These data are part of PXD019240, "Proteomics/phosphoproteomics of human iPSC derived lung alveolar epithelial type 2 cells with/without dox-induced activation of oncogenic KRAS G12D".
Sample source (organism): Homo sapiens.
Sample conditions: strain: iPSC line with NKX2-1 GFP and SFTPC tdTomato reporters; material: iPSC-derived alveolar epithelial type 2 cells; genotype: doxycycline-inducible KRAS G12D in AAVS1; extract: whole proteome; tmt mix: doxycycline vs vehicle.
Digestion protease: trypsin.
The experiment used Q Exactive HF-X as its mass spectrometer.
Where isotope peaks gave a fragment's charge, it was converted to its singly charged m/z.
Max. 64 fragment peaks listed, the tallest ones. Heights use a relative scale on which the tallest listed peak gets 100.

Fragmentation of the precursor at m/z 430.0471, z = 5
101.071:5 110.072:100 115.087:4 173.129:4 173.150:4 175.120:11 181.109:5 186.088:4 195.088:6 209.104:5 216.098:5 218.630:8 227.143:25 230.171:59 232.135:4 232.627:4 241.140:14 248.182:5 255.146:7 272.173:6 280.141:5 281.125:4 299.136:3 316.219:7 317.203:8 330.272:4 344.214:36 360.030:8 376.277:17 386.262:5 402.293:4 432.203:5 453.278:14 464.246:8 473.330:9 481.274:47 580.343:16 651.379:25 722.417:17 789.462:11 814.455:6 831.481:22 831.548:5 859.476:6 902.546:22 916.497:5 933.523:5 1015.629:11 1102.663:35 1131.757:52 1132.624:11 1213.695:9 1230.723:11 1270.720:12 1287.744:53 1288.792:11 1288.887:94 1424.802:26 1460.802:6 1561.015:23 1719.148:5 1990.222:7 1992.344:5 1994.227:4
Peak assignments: 175.120 -> y1, 272.173 -> y2, 432.203 -> y3, 789.462 -> y4, 902.546 -> y5, 1015.629 -> y6, 1102.663 -> y7, 1230.723 -> y8, 1287.744 -> y9, 1424.802 -> y10, 344.214 -> b1, 481.274 -> b2, 241.140 -> b2²⁺, 580.343 -> b3, 651.379 -> b4, 722.417 -> b5, 859.476 -> b6, 916.497 -> b7, 255.146 -> y2-NH3, 1213.695 -> y8-NH3, 1270.720 -> y9-NH3, 464.246 -> b2-NH3, 232.135 -> b2-H2O²⁺, 232.627 -> b2-NH3²⁺, 316.219 -> a1, 453.278 -> a2, 831.481 -> a6, 181.109 -> int(AH-CO), 186.088 -> int(GQ), 195.088 -> int(HG), 209.104 -> int(AH), 216.098 -> int(QS), 280.141 -> int(AAH), 101.071 -> Imm-Q, 110.072 -> Imm-H, 230.171 -> whole tag
Sequences that fit:
#1 [TMT6plex]-NHVAAHGQSLLK[TMT6plex]C[Carbamidomethyl]PR - 0.99
Modifications: a TMT 6/10/11-plex tag on the N-terminus, a TMT 6/10/11-plex tag on K12 and carbamidomethylation on C13
Monoisotopic mass: 2145.1995 Da
Matched intensity: 65%
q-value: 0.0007
Source protein: Chromosome alignment-maintaining phosphoprotein 1 (CHAMP1, Q96JM3)
Position in protein: 755-769
Precursor neutral mass: 2145.199 Da